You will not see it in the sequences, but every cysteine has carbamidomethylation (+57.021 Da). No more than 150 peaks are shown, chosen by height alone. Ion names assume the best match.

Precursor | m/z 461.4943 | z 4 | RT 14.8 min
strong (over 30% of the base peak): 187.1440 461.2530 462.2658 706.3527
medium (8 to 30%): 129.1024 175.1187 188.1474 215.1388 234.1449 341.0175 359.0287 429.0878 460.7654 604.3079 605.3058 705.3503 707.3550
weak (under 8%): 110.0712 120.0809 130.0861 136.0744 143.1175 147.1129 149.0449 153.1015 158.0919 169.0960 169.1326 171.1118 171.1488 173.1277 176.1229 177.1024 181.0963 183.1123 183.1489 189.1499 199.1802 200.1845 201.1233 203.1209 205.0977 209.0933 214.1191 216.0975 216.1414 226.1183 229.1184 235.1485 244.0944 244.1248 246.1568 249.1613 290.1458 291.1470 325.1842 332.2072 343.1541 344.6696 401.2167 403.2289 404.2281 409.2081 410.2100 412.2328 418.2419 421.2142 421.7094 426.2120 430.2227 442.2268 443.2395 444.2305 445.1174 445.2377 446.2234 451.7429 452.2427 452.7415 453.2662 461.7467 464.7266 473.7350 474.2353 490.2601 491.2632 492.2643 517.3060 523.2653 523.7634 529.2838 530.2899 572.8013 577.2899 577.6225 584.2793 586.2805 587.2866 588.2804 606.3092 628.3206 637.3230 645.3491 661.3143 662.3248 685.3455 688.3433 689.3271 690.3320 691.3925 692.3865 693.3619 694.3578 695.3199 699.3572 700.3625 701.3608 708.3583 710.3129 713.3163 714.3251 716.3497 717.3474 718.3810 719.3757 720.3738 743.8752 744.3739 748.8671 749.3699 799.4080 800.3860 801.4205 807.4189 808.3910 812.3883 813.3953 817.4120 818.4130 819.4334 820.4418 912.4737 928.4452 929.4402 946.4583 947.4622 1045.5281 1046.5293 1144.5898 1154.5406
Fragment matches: 129.10 [y1-H2O], 130.09 [y1-NH3], 147.11 [y1], 201.12 [a2], 229.12 [b2], 234.14 [y2], 235.15 [y2 isotope], 409.21 [y7++], 446.22 [y4], 464.73 [y8-H2O++], 473.74 [y8++], 474.24 [y8++ isotope], 523.27 [y9++], 523.76 [y9++ isotope], 572.80 [y10++], 577.29 [y15+++], 577.62 [y15+++ isotope], 628.32 [y11-H2O++], 637.32 [y11++], 685.35 [y12-H2O++], 694.36 [y12++], 699.36 [b6], 700.36 [b6 isotope], 701.36 [b6 2nd isotope], 743.88 [y13++], 744.37 [y13++ isotope], 799.41 [y7-H2O], 800.39 [y7-NH3], 817.41 [y7], 818.41 [y7 isotope], 928.45 [y8-H2O], 929.44 [y8-H2O isotope], 946.46 [y8], 947.46 [y8 isotope], 1045.53 [y9], 1046.53 [y9 isotope], 1144.59 [y10]
Peptide call: IDKVNEVVETNRPDSK
Certainty: fairly confident
Theoretical neutral mass: 1841.9483 Da
Matched intensity: 13%
Bonds covered: 12 of 15
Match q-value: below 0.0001
Source protein: 26S proteasome non-ATPase regulatory subunit 6 (PSMD6, Q3T0B2)
Position in protein: 347-362
Observed mass: 1841.948 Da

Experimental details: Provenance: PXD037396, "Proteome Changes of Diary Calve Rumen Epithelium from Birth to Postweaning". Sample organism: Bos taurus. Rumen epithelium ground in liquid nitrogen, lysed in urea buffer, reduced, alkylated, acetone precipitated, trypsin digested and C18 desalted. Label-free nanoLC-MS/MS on a C18 column with a Q Exactive HF, data-dependent top-40 HCD. Conditions of this sample: strain: Holstein; material: rumen epithelium. The peptides result from digestion with trypsin. Instrument: Q Exactive HF; fragmentation: HCD.